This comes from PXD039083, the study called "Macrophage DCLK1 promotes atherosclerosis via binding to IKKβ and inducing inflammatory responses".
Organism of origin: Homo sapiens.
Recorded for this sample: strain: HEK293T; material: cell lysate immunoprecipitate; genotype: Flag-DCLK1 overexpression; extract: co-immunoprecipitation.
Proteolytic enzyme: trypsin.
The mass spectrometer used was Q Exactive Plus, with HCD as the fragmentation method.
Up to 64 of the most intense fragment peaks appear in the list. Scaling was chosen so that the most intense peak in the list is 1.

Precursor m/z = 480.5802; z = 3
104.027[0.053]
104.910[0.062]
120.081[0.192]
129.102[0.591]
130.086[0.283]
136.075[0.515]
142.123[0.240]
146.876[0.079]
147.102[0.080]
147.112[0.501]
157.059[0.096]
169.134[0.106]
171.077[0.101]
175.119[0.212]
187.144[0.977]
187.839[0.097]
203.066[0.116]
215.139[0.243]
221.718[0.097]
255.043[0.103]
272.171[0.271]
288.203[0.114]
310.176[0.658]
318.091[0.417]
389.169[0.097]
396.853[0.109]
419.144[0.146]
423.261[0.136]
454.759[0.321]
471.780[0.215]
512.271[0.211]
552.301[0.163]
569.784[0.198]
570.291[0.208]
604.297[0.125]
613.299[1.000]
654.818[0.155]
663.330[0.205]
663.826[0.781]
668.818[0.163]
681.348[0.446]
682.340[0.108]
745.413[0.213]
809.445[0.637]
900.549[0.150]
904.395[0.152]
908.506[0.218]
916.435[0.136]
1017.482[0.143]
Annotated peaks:
613.30  y10^2
187.14  a2
663.83  y11^2
310.18  y2
809.45  y6
129.10  y1-H2O
136.08  immonium Y
147.11  y1
681.35  y5
318.09  internal-SDD
454.76  y7^2
130.09  y1-NH3
215.14  b2
908.51  y7
512.27  y8^2
570.29  y9^2 isotope
663.33  y5-H2O
569.78  y9^2
552.30  y4
654.82  y11-H2O^2
419.14  internal-TSDD
1017.48  b9
423.26  y3
604.30  y10-H2O^2
203.07  internal-SD
Putative peptide: LTSDDVKEQ[Deamidated]IYK
ID confidence: 0.99
Formula: C63H102N14O24 | Monoisotopic mass: 1438.7191 Da | Share of listed intensity explained: 74% | Protein: Small ribosomal subunit protein uS15 (RPS13, P62277) | Residues: 28-39 | Taxon: Homo sapiens | Residues the ladder does not order: none